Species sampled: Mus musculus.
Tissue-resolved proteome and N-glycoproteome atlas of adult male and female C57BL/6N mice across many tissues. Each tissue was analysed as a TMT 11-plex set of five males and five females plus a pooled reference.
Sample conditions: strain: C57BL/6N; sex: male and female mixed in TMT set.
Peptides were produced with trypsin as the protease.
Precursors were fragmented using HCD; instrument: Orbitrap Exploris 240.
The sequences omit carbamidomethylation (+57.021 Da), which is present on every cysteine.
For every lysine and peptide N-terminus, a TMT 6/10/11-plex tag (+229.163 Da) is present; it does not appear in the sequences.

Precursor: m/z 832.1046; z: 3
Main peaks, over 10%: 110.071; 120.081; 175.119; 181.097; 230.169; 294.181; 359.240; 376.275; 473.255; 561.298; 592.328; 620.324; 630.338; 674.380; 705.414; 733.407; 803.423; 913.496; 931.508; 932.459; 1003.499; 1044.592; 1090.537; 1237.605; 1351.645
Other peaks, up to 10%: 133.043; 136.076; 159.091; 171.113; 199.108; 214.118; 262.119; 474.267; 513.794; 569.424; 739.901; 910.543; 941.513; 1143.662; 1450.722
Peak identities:
  120.081 imm(F)
  171.113 internal PT-CO
  175.119 y1+
  181.097 internal PT-H2O
  199.108 internal PT
  214.118 internal VN
  230.169 whole tag
  262.119 internal NF
  359.240 y3+
  473.255 b2+
  474.267 y4+
  561.298 y5+
  592.328 a3+
  620.324 b3+
  674.380 y6+
  705.414 a4+
  733.407 b4+
  803.423 y7+
  913.496 b6-H2O+
  931.508 b6+
  932.459 y8+
  1003.499 y9+
  1044.592 b7+
  1090.537 y10+
  1143.662 b8+
  1237.605 y11+
  1351.645 y12+
  1450.722 y13+
Peptide call: ENFIPTIVNFSAEEISDAIR [confident]
Modifications: only the fixed ones | Calculated mass: 2493.2954 Da | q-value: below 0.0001 | Species: Mus musculus | Precursor neutral mass: 2493.292 Da